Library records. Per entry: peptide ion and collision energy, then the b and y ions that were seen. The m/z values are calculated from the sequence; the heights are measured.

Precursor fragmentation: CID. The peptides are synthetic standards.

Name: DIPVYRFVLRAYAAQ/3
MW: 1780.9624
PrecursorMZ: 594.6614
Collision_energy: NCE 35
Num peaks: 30
218.114 1 y2
229.118 12 b2
289.151 2 y3
326.171 1 b3
372.706 1 b6++
396.722 1 y7++
425.239 1 b4
446.240 2 b7++
446.256 2 y8++
452.214 1 y4
495.774 6 b8++
523.251 1 y5
552.316 3 b9++
630.367 5 b10++
665.885 3 b11++
679.352 2 y6
679.372 2 y11++
728.907 1 y12++
744.404 1 b6
747.417 36 b12++
777.433 82 y13++
782.935 38 b13++
792.436 1 y7
818.454 100 b14++
833.975 1 y14++
891.472 1 b7
891.505 1 y8
990.541 1 b8
1038.573 1 y9
1103.625 1 b9

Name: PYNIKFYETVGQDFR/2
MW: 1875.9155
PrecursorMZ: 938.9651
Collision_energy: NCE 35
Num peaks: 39
261.123 1 b2
322.187 30 y2
375.166 37 b3
411.709 1 y7++
437.214 4 y3
476.230 1 y8++
488.250 18 b4
528.263 1 b8++
557.762 1 y9++
565.273 5 y4
616.345 11 b5
622.294 30 y5
628.322 1 b10++
631.296 3 y10++
695.344 7 y11++
720.862 1 b12++
721.363 12 y6
751.886 3 y12++
763.414 18 b6
778.375 3 b13++
808.907 15 y13++
822.410 30 y7
851.909 2 b14++
890.439 8 y14++
926.477 15 b7
951.453 18 y8
1055.520 17 b8
1114.516 65 y9
1156.567 7 b9
1255.636 17 b10
1261.585 100 y10
1312.657 5 b11
1389.680 46 y11
1440.716 5 b12
1502.764 8 y12
1555.743 33 b13
1616.807 3 y13
1702.811 2 b14
1779.870 1 y14

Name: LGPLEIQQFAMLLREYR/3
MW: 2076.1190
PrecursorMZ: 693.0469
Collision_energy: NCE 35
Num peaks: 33
234.116 1 y3++
268.166 4 b3
312.167 1 y4++
338.182 15 y2
368.709 1 y5++
381.250 3 b4
425.251 2 y6++
467.225 1 y3
490.771 3 y7++
510.292 8 b5
526.289 3 y8++
599.824 6 y9++
623.326 7 y4
623.376 7 b6
663.853 17 y10++
727.882 46 y11++
751.435 2 b7
784.424 82 y12++
848.946 100 y13++
849.494 100 y6
870.479 19 b15++
879.493 1 b8
905.488 21 y14++
952.011 1 b16++
954.014 35 y15++
980.535 1 y7
1026.562 1 b9
1051.572 1 y8
1097.599 1 b10
1228.639 1 b11
1341.724 1 b12
1454.757 1 y11
1454.808 1 b13

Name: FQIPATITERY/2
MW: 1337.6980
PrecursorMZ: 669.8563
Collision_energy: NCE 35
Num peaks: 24
276.134 45 b2
338.182 1 y2
341.182 1 y5++
389.218 26 b3
427.224 1 y7++
467.225 2 y3
475.751 3 y8++
486.271 1 b4
532.293 15 y9++
557.308 2 b5
568.273 6 y4
579.319 6 b10++
596.322 1 y10++
658.356 2 b6
681.357 3 y5
771.440 3 b7
782.404 3 y6
853.441 2 y7
872.488 1 b8
950.494 100 y8
1001.530 1 b9
1063.578 15 y9
1157.631 1 b10
1191.637 1 y10

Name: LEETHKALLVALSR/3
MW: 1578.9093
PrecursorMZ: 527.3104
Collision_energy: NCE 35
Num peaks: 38
175.119 2 y1
188.121 1 y3++
223.640 1 y4++
243.134 22 b2
262.151 7 y2
273.174 4 y5++
305.645 1 b5++
329.716 3 y6++
369.693 3 b6++
372.177 3 b3
375.235 38 y3
386.258 1 y7++
405.211 10 b7++
446.272 100 y4
461.753 27 b8++
473.224 3 b4
485.824 12 y9++
518.295 57 b9++
545.341 90 y5
554.353 34 y10++
567.830 45 b10++
604.877 19 y11++
610.283 8 b5
658.425 36 y6
659.890 19 b12++
669.399 40 y12++
703.406 7 b13++
733.920 19 y13++
738.378 6 b6
771.509 8 y7
809.415 9 b7
842.546 7 y8
922.499 10 b8
970.641 1 y9
1035.583 6 b9
1107.700 1 y10
1134.652 1 b10
1205.689 1 b11

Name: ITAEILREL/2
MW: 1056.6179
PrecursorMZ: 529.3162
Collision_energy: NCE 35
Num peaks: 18
215.139 29 b2
261.145 9 y2
265.668 1 y4++
286.176 3 b3
322.211 1 y5++
399.248 11 b7++
415.219 36 b4
417.246 72 y3
422.250 9 y7++
463.769 60 b8++
472.774 8 y8++
641.387 23 b6
643.414 43 y5
772.456 27 y6
797.488 42 b7
843.493 100 y7
926.531 27 b8
944.541 13 y8

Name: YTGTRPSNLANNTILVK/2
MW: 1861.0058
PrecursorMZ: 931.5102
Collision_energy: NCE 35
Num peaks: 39
265.118 1 b2
322.140 1 b3
359.265 30 y3
423.187 2 b4
439.212 1 b8++
472.349 13 y4
493.306 1 y9++
531.272 4 b10++
550.327 1 y10++
573.397 10 y5
579.289 59 b5
588.294 13 b11++
642.370 4 y12++
645.315 21 b12++
687.440 98 y6
695.839 100 b13++
752.381 44 b14++
763.373 9 b7
770.944 15 y14++
801.483 26 y7
849.979 47 y16++
872.520 15 y8
877.416 26 b8
985.604 8 y9
990.500 47 b9
1061.537 70 b10
1099.647 8 y10
1175.580 50 b11
1186.679 3 y11
1283.732 49 y12
1289.623 27 b12
1390.671 34 b13
1439.833 2 y13
1503.755 98 b14
1540.881 1 y14
1597.902 1 y15
1616.839 82 b15
1698.950 4 y16
1715.907 43 b16

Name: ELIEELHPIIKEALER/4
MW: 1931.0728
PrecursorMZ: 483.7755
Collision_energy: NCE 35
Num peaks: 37
175.119 1 y1
209.126 1 y3++
243.134 4 b2
286.840 1 y7+++
304.162 1 y2
309.166 1 y5++
356.218 1 b3
356.885 1 y9+++
373.214 1 y6++
402.572 11 y10+++
417.246 1 y3
429.756 1 y7++
432.727 1 b7++
439.259 1 b11+++
440.266 23 y11+++
488.283 1 y4
505.952 1 b13+++
526.295 100 y13+++
534.824 7 y9++
537.795 1 b9++
563.989 20 y14+++
586.661 1 b15+++
594.337 1 b10++
601.684 1 y15+++
603.354 2 y10++
614.303 1 b5
617.325 1 y5
658.385 1 b11++
659.896 1 y11++
724.417 1 y12++
745.420 1 y6
788.938 1 y13++
858.504 1 y7
864.446 1 b7
902.022 1 y15++
971.588 1 y8
1187.667 1 b10

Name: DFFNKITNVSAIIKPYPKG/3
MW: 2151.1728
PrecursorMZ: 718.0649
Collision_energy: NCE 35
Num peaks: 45
263.103 7 b2
281.155 1 y5++
301.187 18 y3
345.203 4 y6++
383.200 3 b6++
410.171 4 b3
458.287 7 y8++
464.250 4 y4
490.745 8 b8++
493.805 10 y9++
524.214 5 b4
537.321 19 y10++
540.280 15 b9++
561.303 36 y5
583.796 12 b10++
619.314 15 b11++
652.309 15 b5
675.856 10 b12++
689.398 100 y6
694.401 30 y13++
732.398 2 b13++
750.943 33 y14++
765.393 14 b6
796.446 5 b14++
802.482 71 y7
814.990 16 y15++
844.972 8 b15++
866.441 11 b7
872.012 31 y16++
915.566 33 y8
926.504 17 b16++
945.546 33 y17++
980.484 30 b8
986.603 30 y9
1073.635 36 y10
1079.552 17 b9
1166.584 6 b10
1172.704 3 y11
1237.621 20 b11
1286.747 1 y12
1350.705 8 b12
1387.794 1 y13
1463.789 7 b13
1500.878 1 y14
1591.884 1 b14

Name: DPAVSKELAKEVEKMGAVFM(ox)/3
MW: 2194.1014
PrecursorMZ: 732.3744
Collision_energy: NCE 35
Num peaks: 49
213.087 1 b2
284.124 16 b3
313.122 33 y2
364.185 1 b7++
383.193 10 b4
400.196 1 y7++
412.190 4 y3
456.245 1 b9++
470.225 3 b5
483.227 3 y4
514.251 1 y9++
520.293 3 b10++
540.249 4 y5
578.772 1 y10++
584.814 10 b11++
598.320 3 b6
634.348 15 b12++
642.820 7 y11++
671.289 12 y6
678.339 5 y12++
698.870 5 b13++
762.917 15 b14++
799.384 23 y7
799.402 23 y14++
828.437 11 b15++
840.446 5 b8
856.948 9 b16++
863.449 10 y15++
892.467 24 b17++
906.965 57 y16++
911.483 14 b9
928.427 29 y8
942.001 100 b18++
956.500 32 y17++
992.018 16 y18++
1015.535 85 b19++
1027.495 16 y9
1039.578 5 b10
1040.544 3 y19++
1156.538 13 y10
1168.621 2 b11
1267.689 2 b12
1284.633 1 y11
1355.670 1 y12
1396.732 2 b13
1468.754 1 y13
1524.827 1 b14
1655.867 1 b15
1712.889 1 b16